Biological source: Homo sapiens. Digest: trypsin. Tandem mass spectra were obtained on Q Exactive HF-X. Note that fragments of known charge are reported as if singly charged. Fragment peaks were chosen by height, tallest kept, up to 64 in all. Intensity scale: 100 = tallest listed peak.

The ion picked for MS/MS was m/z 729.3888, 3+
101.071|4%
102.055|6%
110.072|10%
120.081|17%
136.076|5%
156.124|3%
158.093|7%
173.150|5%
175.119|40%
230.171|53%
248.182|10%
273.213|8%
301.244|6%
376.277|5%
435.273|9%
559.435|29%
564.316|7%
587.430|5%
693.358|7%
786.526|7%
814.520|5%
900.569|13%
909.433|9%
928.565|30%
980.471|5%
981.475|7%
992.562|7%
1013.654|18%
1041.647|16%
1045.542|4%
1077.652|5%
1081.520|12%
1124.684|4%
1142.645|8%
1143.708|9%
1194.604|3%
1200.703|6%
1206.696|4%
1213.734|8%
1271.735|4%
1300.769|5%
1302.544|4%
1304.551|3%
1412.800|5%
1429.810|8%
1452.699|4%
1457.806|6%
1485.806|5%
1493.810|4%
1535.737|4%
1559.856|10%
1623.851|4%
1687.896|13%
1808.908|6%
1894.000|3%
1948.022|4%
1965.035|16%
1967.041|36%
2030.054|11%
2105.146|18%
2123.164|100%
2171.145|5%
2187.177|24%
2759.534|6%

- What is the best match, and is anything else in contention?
  [TMT6plex]-K[TMT6plex]M[Oxidation]GSNLTASEEEFLR (prob. 99%)

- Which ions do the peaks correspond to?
  102.055 = immonium E, 120.081 = immonium F, 158.093 = y1-NH3, 175.119 = y1, 230.171 = cleaved tag, 435.273 = y3, 559.435 = a1, 564.316 = y4, 587.430 = b1, 693.358 = y5, 814.520 = b4-CH4SO, 909.433 = y7, 928.565 = b5-CH4SO, 980.471 = y8, 992.562 = b5, 1041.647 = b6-CH4SO, 1081.520 = y9, 1194.604 = y10, 1206.696 = b7, 1213.734 = b8-CH4SO, 1300.769 = b9-CH4SO, 1429.810 = b10-CH4SO, 1452.699 = y13, 1493.810 = b10, 1535.737 = y14-CH4SO, 1687.896 = b12-CH4SO

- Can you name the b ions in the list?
  b1, b5, b7 and b10.

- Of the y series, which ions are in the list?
  y1, y3, y4, y5, y7, y8, y9, y10 and y13.

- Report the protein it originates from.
  Beta-catenin-interacting protein 1 (CTNNBIP1, Q9NSA3), residues 28 to 42.